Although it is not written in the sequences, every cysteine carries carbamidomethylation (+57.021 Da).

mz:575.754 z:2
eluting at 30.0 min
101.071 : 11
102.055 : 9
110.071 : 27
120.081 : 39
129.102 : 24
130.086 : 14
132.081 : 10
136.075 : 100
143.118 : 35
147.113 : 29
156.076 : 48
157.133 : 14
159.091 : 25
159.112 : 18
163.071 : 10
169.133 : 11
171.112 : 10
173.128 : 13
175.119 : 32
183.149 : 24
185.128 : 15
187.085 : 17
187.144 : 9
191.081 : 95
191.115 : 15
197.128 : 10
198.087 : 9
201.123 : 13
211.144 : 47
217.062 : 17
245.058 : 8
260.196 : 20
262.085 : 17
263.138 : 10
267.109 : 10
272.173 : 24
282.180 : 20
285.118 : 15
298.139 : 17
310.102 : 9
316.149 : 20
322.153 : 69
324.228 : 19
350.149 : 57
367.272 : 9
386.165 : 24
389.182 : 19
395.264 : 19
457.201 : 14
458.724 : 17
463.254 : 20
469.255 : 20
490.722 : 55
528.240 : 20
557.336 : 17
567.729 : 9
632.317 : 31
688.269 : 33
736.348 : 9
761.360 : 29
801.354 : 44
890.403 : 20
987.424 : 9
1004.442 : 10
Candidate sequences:
1) YWLCAATEH | 99%
Mods: only the fixed ones; Calculated mass: 1149.4913 Da; Organism: Arabidopsis thaliana; Cleavage: one end was not made by the enzyme; Order not shown by the fragments: none
Assigned peaks:
101.071 : 11 "?"
102.055 : 9 "immonium E"
110.071 : 27 "immonium H"
120.081 : 39 "?"
129.102 : 24 "?"
130.086 : 14 "?"
132.081 : 10 "?"
136.075 : 100 "immonium Y"
143.118 : 35 "?"
147.113 : 29 "?"
156.076 : 48 "y1"
157.133 : 14 "?"
159.091 : 25 "immonium W"
159.112 : 18 "?"
163.071 : 10 "?"
169.133 : 11 "?"
171.112 : 10 "?"
173.128 : 13 "?"
175.119 : 32 "?"
183.149 : 24 "?"
185.128 : 15 "?"
187.085 : 17 "?"
187.144 : 9 "?"
191.081 : 95 "?"
191.115 : 15 "?"
197.128 : 10 "?"
198.087 : 9 "?"
201.123 : 13 "?"
211.144 : 47 "?"
217.062 : 17 "?"
245.058 : 8 "?"
260.196 : 20 "?"
262.085 : 17 "?"
263.138 : 10 "?"
267.109 : 10 "y2-H2O"
272.173 : 24 "?"
282.180 : 20 "?"
285.118 : 15 "y2"
298.139 : 17 "?"
310.102 : 9 "?"
316.149 : 20 "?"
322.153 : 69 "a2"
324.228 : 19 "?"
350.149 : 57 "b2"
367.272 : 9 "?"
386.165 : 24 "y3"
389.182 : 19 "?"
395.264 : 19 "?"
457.201 : 14 "y4"
458.724 : 17 "?"
463.254 : 20 "?"
469.255 : 20 "?"
490.722 : 55 "?"
528.240 : 20 "y5"
557.336 : 17 "?"
567.729 : 9 "?"
632.317 : 31 "?"
688.269 : 33 "y6"
736.348 : 9 "?"
761.360 : 29 "?"
801.354 : 44 "y7"
890.403 : 20 "?"
987.424 : 9 "y8"
1004.442 : 10 "?"

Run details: The biological material was derived from Arabidopsis thaliana. Conditions of this sample: material: anthers; time: flower stage 12-15; genotype: QQS overexpression (35S:QQS-GFP); extract: anti-GFP immunoprecipitation. The protease used was trypsin. The peptide ions were fragmented by HCD; the mass spectrometer was LTQ.